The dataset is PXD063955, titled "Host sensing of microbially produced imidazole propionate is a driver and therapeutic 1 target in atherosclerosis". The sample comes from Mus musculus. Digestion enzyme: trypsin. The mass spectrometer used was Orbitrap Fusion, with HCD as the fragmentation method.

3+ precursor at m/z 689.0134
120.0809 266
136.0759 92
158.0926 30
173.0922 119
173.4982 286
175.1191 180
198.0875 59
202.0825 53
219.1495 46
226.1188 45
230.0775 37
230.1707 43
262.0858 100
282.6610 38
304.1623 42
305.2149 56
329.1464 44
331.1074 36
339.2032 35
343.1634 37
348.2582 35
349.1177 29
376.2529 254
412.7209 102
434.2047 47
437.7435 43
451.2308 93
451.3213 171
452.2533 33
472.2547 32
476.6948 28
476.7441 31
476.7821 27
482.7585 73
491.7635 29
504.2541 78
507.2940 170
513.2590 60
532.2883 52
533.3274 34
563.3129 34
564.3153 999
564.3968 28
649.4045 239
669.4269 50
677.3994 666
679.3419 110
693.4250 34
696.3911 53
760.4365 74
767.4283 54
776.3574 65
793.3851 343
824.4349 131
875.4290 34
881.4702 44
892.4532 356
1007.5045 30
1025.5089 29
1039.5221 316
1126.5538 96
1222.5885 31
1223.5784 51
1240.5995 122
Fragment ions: none made
Peptide call: no confident match